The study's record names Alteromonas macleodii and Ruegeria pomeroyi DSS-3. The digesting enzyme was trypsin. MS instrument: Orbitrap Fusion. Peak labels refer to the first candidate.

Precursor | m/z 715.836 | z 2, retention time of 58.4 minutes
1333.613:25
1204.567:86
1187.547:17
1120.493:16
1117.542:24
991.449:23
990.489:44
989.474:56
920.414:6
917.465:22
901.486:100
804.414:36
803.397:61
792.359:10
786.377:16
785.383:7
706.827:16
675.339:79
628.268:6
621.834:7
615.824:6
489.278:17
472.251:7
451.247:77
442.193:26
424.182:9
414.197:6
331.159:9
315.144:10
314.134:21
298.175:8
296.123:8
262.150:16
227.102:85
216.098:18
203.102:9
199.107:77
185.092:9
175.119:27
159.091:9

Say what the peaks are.
y1 +R 175.119; y2 +S 262.150; y4 +NI 489.278; y6 +GE 675.339; y7 +Q 803.397; y8 +W 989.474; y9 +Q 1117.542; y10 +S 1204.567; y11 +E 1333.613; b2 +PE 227.102; b3 +S 314.134; b4 +Q 442.193; b5 +W 628.268; y4-17 472.251; y7-18 785.383; y7-17 786.377; y10-17 1187.547; b3-18 296.123; b4-18 424.182; a2 199.107; a4 414.197; p-18(2+) 706.827; SQ internal 216.098; QW internal 315.144; Imm-W 159.091

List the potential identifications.
PESQWQGENISR
Confidence: almost certain

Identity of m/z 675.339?
Ion: y6. m/z: 675.339. Corresponds to the last 6 residues (GENISR), charge 1+.

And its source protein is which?
Peptide/opine/nickel uptake family ABC transporter, periplasmic substrate-binding protein (SPO2814, Q5LPN4, Ruegeria pomeroyi), residues 485 to 496.

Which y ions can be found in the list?
y1, y2, y4, y6, y7, y8, y9, y10 and y11.